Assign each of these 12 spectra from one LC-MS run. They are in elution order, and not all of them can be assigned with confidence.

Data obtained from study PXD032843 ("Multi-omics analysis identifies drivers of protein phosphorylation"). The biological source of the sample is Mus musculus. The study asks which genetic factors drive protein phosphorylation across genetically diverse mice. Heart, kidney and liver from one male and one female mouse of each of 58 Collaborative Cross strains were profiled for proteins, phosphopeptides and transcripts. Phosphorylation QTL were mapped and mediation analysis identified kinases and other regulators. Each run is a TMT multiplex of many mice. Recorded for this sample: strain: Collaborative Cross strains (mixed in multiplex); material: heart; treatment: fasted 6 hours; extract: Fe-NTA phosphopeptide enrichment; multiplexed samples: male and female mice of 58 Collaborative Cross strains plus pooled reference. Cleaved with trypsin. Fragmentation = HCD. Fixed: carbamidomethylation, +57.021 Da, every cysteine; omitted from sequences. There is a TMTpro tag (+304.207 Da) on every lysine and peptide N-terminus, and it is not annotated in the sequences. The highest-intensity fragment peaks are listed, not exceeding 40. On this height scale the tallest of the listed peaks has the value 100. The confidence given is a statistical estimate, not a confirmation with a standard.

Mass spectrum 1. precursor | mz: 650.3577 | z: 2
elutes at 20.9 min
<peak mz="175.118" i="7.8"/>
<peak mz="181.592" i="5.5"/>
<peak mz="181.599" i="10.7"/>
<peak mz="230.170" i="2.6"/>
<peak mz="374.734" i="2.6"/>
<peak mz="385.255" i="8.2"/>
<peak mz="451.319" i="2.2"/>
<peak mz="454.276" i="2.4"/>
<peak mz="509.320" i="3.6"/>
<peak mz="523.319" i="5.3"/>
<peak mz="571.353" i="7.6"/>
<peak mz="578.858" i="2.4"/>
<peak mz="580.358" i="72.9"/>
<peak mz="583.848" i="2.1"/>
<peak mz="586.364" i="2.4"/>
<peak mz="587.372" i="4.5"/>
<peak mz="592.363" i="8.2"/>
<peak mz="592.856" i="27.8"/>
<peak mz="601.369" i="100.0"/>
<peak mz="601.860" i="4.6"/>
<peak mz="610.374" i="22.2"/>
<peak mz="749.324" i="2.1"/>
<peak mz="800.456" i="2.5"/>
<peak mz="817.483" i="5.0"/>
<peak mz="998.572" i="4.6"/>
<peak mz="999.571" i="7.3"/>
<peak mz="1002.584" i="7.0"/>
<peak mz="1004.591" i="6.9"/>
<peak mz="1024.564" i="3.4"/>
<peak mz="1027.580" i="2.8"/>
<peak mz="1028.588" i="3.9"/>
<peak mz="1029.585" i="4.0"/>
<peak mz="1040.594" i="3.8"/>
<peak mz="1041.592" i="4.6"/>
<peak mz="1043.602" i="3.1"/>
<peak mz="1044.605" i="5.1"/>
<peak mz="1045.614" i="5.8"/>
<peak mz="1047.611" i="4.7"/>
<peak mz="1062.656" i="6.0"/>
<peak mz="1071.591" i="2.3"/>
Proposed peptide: SLSRS(ph)PIR
Posterior probability: 0.98
Theoretical neutral mass: 1298.7032 Da; Cleavages seen: 4 of 7; Taxon: Mus musculus
Identified fragments: 175.118 -> y1, 374.734 -> b4(2+), 385.255 -> y3, 454.276 -> y4-H3PO4, 592.363 -> b3, 601.369 -> parent-H3PO4(2+), 610.374 -> y5-H3PO4, 817.483 -> b5-H3PO4

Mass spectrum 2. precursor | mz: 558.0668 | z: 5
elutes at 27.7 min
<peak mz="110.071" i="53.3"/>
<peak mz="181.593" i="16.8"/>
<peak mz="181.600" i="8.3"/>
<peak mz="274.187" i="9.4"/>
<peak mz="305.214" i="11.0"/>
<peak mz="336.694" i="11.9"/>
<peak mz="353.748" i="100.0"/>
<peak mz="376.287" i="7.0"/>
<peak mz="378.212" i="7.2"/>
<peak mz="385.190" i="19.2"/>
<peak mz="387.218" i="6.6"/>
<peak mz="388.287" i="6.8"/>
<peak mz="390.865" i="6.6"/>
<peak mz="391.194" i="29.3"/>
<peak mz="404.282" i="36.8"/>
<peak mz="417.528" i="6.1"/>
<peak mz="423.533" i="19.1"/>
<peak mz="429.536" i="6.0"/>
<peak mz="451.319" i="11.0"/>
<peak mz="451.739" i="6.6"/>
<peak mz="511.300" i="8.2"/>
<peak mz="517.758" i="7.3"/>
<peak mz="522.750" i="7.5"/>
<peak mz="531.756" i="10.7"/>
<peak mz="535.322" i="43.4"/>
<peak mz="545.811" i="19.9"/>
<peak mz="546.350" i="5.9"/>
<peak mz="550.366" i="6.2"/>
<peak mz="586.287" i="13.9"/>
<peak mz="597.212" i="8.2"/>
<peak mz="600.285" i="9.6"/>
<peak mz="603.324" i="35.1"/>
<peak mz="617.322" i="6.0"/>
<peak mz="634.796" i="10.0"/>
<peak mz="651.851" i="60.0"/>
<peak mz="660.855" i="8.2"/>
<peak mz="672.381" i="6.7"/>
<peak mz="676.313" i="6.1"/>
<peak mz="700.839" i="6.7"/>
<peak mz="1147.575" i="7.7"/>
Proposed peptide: VMHTQCHSTPDS(ph)AEDVRK
Posterior probability: 0.90
Theoretical neutral mass: 2785.3174 Da; Cleavages seen: 8 of 17; Taxon: Mus musculus
Identified fragments: 110.071 -> immonium H, 305.214 -> tag ion, 336.694 -> b3(2+), 353.748 -> y3(2+), 376.287 -> a1, 378.212 -> b4-H2O(2+), 387.218 -> b4(2+), 404.282 -> b1, 451.319 -> y1, 511.300 -> y6(2+), 522.750 -> b6-NH3(2+), 535.322 -> b2, 545.811 -> y7-H3PO4(2+), 586.287 -> y7-NH3(2+), 603.324 -> y8-H3PO4(2+), 634.796 -> b8-NH3(2+), 651.851 -> y9-H3PO4(2+), 672.381 -> b3, 700.839 -> y9(2+)

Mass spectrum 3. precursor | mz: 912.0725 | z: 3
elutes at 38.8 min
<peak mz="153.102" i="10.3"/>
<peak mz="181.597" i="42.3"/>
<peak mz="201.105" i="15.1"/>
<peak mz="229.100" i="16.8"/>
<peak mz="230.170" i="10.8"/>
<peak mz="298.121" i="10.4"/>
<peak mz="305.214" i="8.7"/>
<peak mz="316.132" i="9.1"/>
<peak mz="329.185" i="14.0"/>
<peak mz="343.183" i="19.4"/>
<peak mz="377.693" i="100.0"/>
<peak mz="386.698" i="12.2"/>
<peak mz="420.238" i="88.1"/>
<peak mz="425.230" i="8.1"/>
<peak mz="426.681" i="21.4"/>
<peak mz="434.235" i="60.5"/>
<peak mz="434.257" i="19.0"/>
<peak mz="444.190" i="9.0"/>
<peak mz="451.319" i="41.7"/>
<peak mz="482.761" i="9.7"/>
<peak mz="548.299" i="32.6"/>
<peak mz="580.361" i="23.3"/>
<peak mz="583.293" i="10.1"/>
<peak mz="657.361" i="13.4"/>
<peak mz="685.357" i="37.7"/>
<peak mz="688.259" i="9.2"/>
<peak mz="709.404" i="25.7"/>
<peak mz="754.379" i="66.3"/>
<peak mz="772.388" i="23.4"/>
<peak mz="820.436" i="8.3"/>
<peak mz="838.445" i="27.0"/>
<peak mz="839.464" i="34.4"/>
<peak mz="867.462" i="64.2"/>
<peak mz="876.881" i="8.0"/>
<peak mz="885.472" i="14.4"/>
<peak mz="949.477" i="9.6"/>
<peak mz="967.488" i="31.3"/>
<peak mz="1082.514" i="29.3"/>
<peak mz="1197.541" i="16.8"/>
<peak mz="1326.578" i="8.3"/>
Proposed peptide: EGGHS(ph)LPMSQEDDEEEEK
Posterior probability: 0.60
Lower-ranked matches: EGGHSLPMS(ph)QEDDEEEEK 0.40
The fragments leave the site open.
Taxon: Mus musculus
Identified fragments for the leading candidate: 201.105 -> internal PM-CO, 229.100 -> internal PM, 298.121 -> internal PMS-H2O, 305.214 -> tag ion, 316.132 -> internal PMS, 343.183 -> b4(2+), 377.693 -> b5-H3PO4(2+), 426.681 -> b5(2+), 434.235 -> b6-H3PO4(2+), 434.257 -> b1, 444.190 -> internal PMSQ, 451.319 -> y1, 482.761 -> b7-H3PO4(2+), 548.299 -> b3, 580.361 -> y2, 657.361 -> a4, 685.357 -> b4, 688.259 -> internal PMSQED, 709.404 -> y3, 754.379 -> b5-H3PO4, 820.436 -> y4-H2O, 838.445 -> y4, 867.462 -> b6-H3PO4, 876.881 -> y12-NH3(2+), 949.477 -> y5-H2O, 967.488 -> y5, 1082.514 -> y6, 1197.541 -> y7, 1326.578 -> y8

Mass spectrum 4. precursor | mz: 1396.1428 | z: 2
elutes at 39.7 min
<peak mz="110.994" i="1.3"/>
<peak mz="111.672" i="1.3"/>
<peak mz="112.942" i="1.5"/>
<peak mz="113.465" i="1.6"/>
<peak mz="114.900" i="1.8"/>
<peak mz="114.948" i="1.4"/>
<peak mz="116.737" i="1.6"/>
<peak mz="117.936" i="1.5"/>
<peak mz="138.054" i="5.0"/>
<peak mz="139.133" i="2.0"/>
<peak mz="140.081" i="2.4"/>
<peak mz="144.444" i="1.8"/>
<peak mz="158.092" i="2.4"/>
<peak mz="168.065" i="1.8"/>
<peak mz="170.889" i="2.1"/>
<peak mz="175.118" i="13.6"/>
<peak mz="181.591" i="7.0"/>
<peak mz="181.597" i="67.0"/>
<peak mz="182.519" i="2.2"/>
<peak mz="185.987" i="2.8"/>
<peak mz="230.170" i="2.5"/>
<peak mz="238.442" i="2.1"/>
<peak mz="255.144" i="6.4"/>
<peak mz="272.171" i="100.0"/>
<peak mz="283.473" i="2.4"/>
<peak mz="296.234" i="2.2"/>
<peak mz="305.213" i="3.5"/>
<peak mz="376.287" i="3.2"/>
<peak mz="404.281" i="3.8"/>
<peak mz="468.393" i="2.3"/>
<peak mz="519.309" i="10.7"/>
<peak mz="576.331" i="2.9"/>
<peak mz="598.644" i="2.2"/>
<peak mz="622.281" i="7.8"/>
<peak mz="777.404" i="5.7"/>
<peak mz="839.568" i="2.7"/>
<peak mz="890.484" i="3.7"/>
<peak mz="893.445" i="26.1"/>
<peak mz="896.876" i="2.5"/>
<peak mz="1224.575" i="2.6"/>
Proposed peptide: VDGSNLEGGSQQGPST(ph)PPNTPDPR
Posterior probability: 0.55
Lower-ranked matches: VDGSNLEGGS(ph)QQGPSTPPNTPDPR 0.15; VDGSNLEGGSQQGPS(ph)TPPNTPDPR 0.15
The fragments leave the site open.
Taxon: Mus musculus
Identified fragments for the leading candidate: 158.092 -> y1-NH3, 175.118 -> y1, 255.144 -> y2-NH3, 272.171 -> y2, 305.213 -> tag ion, 376.287 -> a1, 404.281 -> b1, 519.309 -> b2, 576.331 -> b3, 622.281 -> internal PPNTPD, 777.404 -> b5, 890.484 -> b6, 893.445 -> y8

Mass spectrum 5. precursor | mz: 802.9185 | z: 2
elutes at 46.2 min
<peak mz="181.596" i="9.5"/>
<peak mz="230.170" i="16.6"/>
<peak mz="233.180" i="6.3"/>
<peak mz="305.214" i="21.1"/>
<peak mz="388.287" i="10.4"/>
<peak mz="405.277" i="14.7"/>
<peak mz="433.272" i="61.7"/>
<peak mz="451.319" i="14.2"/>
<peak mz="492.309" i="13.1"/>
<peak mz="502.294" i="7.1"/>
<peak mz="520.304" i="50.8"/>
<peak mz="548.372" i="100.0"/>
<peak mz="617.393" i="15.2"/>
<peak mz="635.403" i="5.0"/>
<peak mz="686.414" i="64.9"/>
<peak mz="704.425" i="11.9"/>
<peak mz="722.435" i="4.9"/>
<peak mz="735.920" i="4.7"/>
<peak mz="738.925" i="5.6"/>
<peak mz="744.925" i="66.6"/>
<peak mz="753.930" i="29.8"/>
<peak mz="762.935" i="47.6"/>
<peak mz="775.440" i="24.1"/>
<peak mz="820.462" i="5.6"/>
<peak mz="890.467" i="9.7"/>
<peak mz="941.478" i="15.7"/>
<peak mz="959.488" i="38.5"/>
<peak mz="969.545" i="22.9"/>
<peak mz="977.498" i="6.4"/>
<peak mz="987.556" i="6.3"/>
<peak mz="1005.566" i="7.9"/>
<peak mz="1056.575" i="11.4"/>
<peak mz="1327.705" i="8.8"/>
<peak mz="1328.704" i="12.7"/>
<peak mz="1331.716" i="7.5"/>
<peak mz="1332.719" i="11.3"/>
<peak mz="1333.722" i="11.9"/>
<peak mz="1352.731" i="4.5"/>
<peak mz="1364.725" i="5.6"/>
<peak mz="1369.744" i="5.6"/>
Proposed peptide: QSPWSS(ph)PK
Posterior probability: 0.90
Lower-ranked matches: QSPWS(ph)SPK 0.05; QS(ph)PWSSPK 0.05
The fragments leave the site open.
Theoretical neutral mass: 1603.8257 Da; Cleavages seen: 5 of 7; Taxon: Mus musculus
Identified fragments for the leading candidate: 305.214 -> tag ion, 405.277 -> a1, 433.272 -> b1, 451.319 -> y1, 492.309 -> a2, 502.294 -> b2-H2O, 520.304 -> b2, 548.372 -> y2, 617.393 -> y3-H3PO4, 704.425 -> y4-H3PO4, 753.930 -> parent-H3PO4(2+), 890.467 -> b5, 959.488 -> b6-H3PO4, 987.556 -> y6-H3PO4

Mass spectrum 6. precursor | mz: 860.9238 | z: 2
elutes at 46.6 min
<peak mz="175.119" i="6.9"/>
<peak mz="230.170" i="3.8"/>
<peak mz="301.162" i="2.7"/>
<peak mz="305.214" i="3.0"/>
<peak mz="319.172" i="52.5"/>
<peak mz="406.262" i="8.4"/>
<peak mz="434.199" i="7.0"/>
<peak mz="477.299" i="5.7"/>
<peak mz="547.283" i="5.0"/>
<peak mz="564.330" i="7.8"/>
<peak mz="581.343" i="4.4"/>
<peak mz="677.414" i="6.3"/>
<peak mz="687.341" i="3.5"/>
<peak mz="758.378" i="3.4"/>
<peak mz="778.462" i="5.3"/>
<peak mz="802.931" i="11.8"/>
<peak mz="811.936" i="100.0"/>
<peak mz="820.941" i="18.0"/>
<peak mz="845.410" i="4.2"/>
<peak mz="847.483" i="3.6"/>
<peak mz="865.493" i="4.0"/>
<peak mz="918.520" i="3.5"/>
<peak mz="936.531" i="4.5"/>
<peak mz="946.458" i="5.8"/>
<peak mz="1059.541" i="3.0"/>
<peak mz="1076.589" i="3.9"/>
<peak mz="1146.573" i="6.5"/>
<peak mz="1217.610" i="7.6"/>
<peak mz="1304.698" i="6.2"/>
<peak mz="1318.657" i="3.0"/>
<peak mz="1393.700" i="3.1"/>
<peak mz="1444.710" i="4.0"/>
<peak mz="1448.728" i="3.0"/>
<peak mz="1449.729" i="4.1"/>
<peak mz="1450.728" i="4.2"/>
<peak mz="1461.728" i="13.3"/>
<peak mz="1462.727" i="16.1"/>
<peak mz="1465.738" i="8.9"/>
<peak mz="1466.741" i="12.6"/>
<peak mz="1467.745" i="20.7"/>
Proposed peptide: TASLTSAAS(ph)IDGSR
Posterior probability: 0.99
Theoretical neutral mass: 1719.8365 Da; Cleavages seen: 11 of 13; Taxon: Mus musculus
Identified fragments: 175.119 -> y1, 301.162 -> y3-H2O, 305.214 -> tag ion, 319.172 -> y3, 406.262 -> b1, 434.199 -> y4, 477.299 -> b2, 547.283 -> y5, 564.330 -> b3, 677.414 -> b4, 687.341 -> y7-H3PO4, 758.378 -> y8-H3PO4, 778.462 -> b5, 811.936 -> parent-H3PO4(2+), 845.410 -> y9-H3PO4, 847.483 -> b6-H2O, 865.493 -> b6, 918.520 -> b7-H2O, 936.531 -> b7, 946.458 -> y10-H3PO4, 1059.541 -> y11-H3PO4, 1076.589 -> b9-H3PO4, 1146.573 -> y12-H3PO4, 1217.610 -> y13-H3PO4, 1304.698 -> b11-H3PO4

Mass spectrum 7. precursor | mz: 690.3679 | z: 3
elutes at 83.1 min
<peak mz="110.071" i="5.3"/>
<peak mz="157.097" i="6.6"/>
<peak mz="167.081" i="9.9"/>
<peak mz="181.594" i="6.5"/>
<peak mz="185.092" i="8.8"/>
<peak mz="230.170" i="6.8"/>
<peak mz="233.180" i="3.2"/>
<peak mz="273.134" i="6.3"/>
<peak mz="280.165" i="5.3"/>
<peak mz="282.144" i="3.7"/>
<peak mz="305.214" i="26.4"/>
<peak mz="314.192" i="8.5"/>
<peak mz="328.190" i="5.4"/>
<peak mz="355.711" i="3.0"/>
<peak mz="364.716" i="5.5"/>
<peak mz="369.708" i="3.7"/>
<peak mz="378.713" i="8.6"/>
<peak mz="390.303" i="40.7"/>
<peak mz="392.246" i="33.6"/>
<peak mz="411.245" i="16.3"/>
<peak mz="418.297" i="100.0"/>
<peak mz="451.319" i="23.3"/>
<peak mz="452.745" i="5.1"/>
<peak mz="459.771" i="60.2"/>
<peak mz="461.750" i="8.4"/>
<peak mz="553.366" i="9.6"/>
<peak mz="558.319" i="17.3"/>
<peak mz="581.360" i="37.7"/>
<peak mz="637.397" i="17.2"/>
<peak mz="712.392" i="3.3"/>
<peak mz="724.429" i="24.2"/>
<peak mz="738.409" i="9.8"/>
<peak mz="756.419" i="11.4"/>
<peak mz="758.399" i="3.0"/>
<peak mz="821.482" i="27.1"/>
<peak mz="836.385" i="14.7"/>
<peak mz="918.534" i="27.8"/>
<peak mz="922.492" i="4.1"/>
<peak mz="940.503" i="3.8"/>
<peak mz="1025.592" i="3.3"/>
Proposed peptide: SPS(ph)PTPSLPPSWK
Posterior probability: 0.98
Theoretical neutral mass: 2068.0891 Da; Cleavages seen: 6 of 12; Taxon: Mus musculus
Identified fragments: 157.097 -> internal PS-CO, 167.081 -> internal PS-H2O, 185.092 -> internal PS, 282.144 -> internal PPS, 305.214 -> tag ion, 392.246 -> b1, 411.245 -> y4(2+), 451.319 -> y1, 459.771 -> y5(2+), 558.319 -> b3-H3PO4, 637.397 -> y2, 724.429 -> y3, 756.419 -> b5-H3PO4, 821.482 -> y4, 836.385 -> b5-H2O, 918.534 -> y5, 940.503 -> b7-H3PO4

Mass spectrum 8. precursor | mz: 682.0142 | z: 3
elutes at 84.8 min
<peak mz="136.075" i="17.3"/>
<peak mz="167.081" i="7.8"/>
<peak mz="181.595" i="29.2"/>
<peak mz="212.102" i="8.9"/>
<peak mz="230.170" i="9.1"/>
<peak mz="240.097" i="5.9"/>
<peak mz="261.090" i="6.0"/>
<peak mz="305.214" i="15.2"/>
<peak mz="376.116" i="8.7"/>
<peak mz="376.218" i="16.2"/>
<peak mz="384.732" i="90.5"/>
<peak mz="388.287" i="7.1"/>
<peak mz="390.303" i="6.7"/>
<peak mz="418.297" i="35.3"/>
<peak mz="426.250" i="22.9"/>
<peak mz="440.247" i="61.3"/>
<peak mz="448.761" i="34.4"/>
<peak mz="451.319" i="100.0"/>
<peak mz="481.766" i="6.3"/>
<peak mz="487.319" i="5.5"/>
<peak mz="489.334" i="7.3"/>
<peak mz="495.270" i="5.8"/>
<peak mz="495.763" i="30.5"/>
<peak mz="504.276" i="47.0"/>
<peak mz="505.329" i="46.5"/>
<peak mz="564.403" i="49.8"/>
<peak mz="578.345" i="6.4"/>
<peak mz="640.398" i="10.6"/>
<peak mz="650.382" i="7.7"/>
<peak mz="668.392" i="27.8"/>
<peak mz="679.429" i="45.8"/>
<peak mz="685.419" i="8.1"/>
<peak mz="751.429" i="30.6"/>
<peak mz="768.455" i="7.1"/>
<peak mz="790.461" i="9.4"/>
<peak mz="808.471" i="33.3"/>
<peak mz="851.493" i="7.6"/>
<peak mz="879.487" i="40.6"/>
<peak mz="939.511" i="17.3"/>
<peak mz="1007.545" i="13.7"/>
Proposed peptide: LSYT(ph)QQMEDLK
Posterior probability: 0.99
Theoretical neutral mass: 2043.0245 Da; Cleavages seen: 8 of 10; Taxon: Mus musculus
Identified fragments: 136.075 -> immonium Y, 261.090 -> internal ME, 305.214 -> tag ion, 376.116 -> internal MED, 390.303 -> a1, 418.297 -> b1, 451.319 -> y1, 487.319 -> b2-H2O, 505.329 -> b2, 564.403 -> y2, 640.398 -> a3, 650.382 -> b3-H2O, 668.392 -> b3, 679.429 -> y3, 751.429 -> b4-H3PO4, 790.461 -> y4-H2O, 808.471 -> y4, 879.487 -> b5-H3PO4, 939.511 -> y5, 1007.545 -> b6-H3PO4

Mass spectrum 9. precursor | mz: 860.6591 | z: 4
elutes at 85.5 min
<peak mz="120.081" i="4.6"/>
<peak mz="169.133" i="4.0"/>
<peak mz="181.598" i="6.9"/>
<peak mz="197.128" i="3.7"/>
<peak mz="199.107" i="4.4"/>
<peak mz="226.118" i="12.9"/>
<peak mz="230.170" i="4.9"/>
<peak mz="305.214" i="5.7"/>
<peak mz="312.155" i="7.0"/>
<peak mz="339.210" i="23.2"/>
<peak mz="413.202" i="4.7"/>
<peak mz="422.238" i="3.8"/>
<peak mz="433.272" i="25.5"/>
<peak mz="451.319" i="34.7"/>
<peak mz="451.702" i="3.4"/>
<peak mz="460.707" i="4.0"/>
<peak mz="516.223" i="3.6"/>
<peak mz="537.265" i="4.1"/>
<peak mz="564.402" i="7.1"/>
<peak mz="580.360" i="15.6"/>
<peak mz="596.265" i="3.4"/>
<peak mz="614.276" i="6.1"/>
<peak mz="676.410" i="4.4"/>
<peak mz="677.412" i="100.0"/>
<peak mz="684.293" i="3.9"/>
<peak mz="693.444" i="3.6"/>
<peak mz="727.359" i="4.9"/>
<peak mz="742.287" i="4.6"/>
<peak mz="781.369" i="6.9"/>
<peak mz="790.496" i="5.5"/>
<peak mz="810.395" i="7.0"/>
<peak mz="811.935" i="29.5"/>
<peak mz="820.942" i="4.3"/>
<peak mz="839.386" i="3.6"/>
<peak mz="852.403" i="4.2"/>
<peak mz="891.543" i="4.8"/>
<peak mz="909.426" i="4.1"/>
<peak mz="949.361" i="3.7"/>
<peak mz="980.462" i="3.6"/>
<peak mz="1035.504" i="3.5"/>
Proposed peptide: QSS(ph)M(ox)DSEGNFNPQPVDTSNITIPEK
Posterior probability: 0.40
Lower-ranked matches: QS(ph)SM(ox)DSEGNFNPQPVDTSNITIPEK 0.30; QSSM(ox)DS(ph)EGNFNPQPVDTSNITIPEK 0.10
The fragments leave the site open.
Identified fragments for the leading candidate: 120.081 -> immonium F, 169.133 -> internal PV-CO, 197.128 -> internal PV, 226.118 -> internal PQ, 305.214 -> tag ion, 312.155 -> internal PVD, 339.210 -> y3(2+), 413.202 -> internal PVDT, 422.238 -> internal PQPV, 433.272 -> b1, 451.319 -> y1, 537.265 -> internal PQPVD, 580.360 -> y2, 614.276 -> internal PVDTSN, 677.412 -> y3, 790.496 -> y4, 891.543 -> y5, 949.361 -> b5

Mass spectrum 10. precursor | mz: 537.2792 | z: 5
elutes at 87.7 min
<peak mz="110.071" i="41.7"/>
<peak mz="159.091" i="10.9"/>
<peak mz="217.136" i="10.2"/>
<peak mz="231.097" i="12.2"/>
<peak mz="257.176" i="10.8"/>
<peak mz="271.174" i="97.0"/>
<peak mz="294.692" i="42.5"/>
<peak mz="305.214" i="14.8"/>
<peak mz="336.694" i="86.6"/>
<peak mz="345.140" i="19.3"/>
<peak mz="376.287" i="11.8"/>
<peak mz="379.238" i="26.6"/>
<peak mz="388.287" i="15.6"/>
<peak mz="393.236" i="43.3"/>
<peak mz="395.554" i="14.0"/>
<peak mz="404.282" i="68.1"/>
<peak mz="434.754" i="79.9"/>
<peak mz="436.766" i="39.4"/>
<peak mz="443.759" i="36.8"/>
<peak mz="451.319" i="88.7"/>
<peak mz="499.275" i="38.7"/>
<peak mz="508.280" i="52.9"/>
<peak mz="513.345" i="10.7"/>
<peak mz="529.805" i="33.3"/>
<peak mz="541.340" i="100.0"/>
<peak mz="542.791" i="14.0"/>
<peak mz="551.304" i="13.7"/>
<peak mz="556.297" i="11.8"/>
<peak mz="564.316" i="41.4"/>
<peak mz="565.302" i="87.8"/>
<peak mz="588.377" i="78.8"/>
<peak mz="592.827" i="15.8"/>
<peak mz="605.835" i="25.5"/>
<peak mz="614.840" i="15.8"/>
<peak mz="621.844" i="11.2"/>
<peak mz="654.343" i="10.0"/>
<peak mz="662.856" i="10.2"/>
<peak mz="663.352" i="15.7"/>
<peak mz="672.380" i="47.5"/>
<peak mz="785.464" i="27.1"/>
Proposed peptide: VHMITENINTS(ph)WGNIHK
Posterior probability: 0.90
Lower-ranked matches: VHMITENINT(ph)SWGNIHK 0.05
The fragments leave the site open.
Theoretical neutral mass: 2681.3646 Da; Cleavages seen: 12 of 16; Taxon: Mus musculus
Identified fragments for the leading candidate: 110.071 -> immonium H, 159.091 -> immonium W, 231.097 -> internal TE, 271.174 -> b2(2+), 294.692 -> y2(2+), 305.214 -> tag ion, 336.694 -> b3(2+), 345.140 -> internal TEN, 376.287 -> a1, 393.236 -> b4(2+), 404.282 -> b1, 434.754 -> b5-H2O(2+), 436.766 -> y5(2+), 443.759 -> b5(2+), 451.319 -> y1, 499.275 -> b6-H2O(2+), 508.280 -> b6(2+), 513.345 -> a2, 529.805 -> y6(2+), 541.340 -> b2, 556.297 -> b7-H2O(2+), 564.316 -> y7-H3PO4(2+), 565.302 -> b7(2+), 588.377 -> y2, 614.840 -> y8-H3PO4(2+), 621.844 -> b8(2+), 672.380 -> b3, 785.464 -> b4

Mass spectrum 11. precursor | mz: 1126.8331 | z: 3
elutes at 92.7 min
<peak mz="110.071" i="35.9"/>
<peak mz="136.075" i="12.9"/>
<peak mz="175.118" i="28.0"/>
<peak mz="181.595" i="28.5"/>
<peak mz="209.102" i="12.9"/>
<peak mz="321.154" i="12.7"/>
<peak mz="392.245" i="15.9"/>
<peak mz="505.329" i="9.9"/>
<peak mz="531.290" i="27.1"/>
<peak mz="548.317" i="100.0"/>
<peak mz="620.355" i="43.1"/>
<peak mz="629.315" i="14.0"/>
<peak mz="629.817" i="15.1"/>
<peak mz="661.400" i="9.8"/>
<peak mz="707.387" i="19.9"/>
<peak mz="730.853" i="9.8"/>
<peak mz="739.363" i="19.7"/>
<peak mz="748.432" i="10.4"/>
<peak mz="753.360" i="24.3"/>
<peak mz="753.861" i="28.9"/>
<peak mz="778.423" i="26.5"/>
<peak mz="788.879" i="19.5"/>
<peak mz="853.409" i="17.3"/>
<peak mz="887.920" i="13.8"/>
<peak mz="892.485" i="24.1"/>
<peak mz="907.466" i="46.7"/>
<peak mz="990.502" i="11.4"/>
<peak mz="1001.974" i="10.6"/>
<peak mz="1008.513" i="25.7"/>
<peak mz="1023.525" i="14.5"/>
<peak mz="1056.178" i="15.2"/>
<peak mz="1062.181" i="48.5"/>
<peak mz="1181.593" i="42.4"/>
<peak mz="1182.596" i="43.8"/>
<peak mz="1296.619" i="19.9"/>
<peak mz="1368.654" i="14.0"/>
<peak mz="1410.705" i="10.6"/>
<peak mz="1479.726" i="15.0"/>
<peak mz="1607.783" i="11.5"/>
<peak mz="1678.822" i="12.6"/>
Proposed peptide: SLDSAETYS(ph)QHAQS(ph)LDGTMGSSIPLYR
Posterior probability: 0.98
Theoretical neutral mass: 3377.4849 Da; Cleavages seen: 15 of 26; Taxon: Mus musculus
Identified fragments: 110.071 -> immonium H, 136.075 -> immonium Y, 175.118 -> y1, 209.102 -> internal HA, 321.154 -> y2-NH3, 392.245 -> b1, 505.329 -> b2, 531.290 -> y4-NH3, 548.317 -> y4, 620.355 -> b3, 661.400 -> y5, 707.387 -> b4, 748.432 -> y6, 753.360 -> b11-H3PO4(2+), 753.861 -> b11-H3PO4(2+) isotope, 778.423 -> b5, 788.879 -> b12-H3PO4(2+), 892.485 -> y8, 907.466 -> b6, 990.502 -> b7-H2O, 1008.513 -> b7, 1023.525 -> y9, 1181.593 -> y11, 1182.596 -> y11 isotope, 1296.619 -> y12, 1368.654 -> b10-H3PO4

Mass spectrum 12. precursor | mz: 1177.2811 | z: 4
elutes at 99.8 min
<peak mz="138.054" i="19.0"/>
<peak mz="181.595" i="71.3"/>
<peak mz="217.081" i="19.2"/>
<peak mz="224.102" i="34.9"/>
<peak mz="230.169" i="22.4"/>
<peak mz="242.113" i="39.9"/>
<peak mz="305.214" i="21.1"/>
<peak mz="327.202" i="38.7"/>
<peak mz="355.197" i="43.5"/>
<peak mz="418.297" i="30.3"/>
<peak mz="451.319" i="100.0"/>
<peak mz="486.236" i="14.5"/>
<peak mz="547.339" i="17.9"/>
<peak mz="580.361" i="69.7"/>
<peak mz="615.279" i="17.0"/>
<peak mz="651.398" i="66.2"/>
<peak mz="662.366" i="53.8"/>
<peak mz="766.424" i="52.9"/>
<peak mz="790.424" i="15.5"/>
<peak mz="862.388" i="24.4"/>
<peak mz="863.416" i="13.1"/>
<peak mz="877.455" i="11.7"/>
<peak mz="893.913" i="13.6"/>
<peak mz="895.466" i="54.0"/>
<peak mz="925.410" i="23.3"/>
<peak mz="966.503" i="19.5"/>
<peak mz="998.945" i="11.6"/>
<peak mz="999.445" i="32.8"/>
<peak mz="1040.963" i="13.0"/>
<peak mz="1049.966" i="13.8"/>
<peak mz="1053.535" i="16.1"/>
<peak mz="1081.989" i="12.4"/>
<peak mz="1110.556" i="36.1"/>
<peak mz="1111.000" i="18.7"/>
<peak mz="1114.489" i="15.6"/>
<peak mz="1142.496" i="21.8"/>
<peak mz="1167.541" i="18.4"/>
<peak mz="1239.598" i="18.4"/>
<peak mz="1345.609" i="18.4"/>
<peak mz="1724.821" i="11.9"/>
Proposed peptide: LEDQM(ox)QEDREEGS(ph)FTEGLSEASLPSGLMEGSAEDAEK
Posterior probability: 0.98
Theoretical neutral mass: 4705.1069 Da; Cleavages seen: 15 of 36; Taxon: Mus musculus
Identified fragments: 217.081 -> internal SE, 224.102 -> internal PSG-H2O, 242.113 -> internal PSG, 305.214 -> tag ion, 355.197 -> internal LPSG, 418.297 -> b1, 451.319 -> y1, 486.236 -> internal PSGLM, 547.339 -> b2, 580.361 -> y2, 615.279 -> internal PSGLME, 651.398 -> y3, 662.366 -> b3, 766.424 -> y4, 790.424 -> b4, 862.388 -> b11(2+), 877.455 -> y5-H2O, 895.466 -> y5, 925.410 -> b13-H3PO4(2+), 966.503 -> y6, 998.945 -> b14-H3PO4(2+), 1053.535 -> y7, 1110.556 -> y8, 1142.496 -> b17-H3PO4(2+), 1239.598 -> y9, 1724.821 -> y14